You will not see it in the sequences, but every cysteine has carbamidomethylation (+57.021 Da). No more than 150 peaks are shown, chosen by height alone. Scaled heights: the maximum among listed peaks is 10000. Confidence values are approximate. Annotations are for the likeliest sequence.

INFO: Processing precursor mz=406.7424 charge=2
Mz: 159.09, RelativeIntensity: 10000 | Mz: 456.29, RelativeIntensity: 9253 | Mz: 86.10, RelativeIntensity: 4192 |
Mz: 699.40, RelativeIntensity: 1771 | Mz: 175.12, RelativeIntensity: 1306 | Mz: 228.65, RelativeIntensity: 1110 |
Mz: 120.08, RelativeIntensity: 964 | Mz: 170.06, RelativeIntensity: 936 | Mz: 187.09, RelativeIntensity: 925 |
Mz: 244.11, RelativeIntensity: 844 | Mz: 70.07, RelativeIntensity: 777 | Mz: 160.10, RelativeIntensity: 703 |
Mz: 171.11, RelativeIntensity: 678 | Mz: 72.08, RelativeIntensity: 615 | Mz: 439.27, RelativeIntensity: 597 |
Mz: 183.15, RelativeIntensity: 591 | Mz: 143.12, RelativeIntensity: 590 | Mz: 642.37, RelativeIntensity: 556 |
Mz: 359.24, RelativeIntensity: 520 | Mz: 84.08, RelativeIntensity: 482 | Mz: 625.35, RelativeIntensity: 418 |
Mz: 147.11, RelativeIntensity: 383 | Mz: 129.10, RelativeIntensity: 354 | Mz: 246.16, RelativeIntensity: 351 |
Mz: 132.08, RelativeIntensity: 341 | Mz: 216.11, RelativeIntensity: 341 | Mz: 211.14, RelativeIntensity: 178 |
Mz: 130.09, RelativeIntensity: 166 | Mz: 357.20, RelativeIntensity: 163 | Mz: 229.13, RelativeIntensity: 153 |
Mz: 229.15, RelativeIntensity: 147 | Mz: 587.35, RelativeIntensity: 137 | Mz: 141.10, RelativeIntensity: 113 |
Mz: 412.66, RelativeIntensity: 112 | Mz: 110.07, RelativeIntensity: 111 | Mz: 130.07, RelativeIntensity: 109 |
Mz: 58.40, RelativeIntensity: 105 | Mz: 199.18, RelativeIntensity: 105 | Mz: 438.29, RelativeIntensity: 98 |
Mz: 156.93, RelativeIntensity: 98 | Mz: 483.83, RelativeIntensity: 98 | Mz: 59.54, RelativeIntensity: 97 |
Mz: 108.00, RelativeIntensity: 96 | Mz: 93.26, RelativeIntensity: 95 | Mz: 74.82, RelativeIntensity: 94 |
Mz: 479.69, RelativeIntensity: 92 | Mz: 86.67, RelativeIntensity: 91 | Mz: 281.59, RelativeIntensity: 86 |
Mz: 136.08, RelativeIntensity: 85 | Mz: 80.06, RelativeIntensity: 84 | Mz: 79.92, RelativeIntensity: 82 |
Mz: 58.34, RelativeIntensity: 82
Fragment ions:
| m/z | ion |
|---|---|
| 175.12 | y1 +R |
| 246.16 | y2 +A |
| 359.24 | y3 +I |
| 456.29 | y4 +P |
| 228.65 | y4^2+ |
| 642.37 | y5 +W |
| 699.40 | y6 +G |
| 171.11 | b2 +LG |
| 357.20 | b3 +W |
| 229.13 | y2-NH3 |
| 438.29 | y4-H2O |
| 439.27 | y4-NH3 |
| 625.35 | y5-NH3 |
| 143.12 | a2 |
| 183.15 | PI-CO internal |
| 211.14 | PI internal |
| 216.11 | GW-CO internal |
| 244.11 | GW internal |
| 70.07 | imm(P) |
| 86.10 | imm(L/I) |
| 159.09 | imm(W) |
| 160.10 | imm(W) 13C |
| 229.15 | y4^2+ 13C |
Assignment: LGWPIAR
Probability: 99%
Mods: none; Monoisotopic mass: 811.4705 Da; Bond coverage: 6 of 6; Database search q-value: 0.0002

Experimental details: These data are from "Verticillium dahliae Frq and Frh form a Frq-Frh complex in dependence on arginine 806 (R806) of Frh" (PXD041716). Sample: Verticillium dahliae JR2. Sample conditions: strain: JR2; material: mycelium; medium: simulated xylem medium; time: 2 days; extract: GFP pull-down eluate. Proteins were subjected to digestion with trypsin. Run on Q Exactive HF. The software merged each recognised isotope cluster into one peak at charge 1.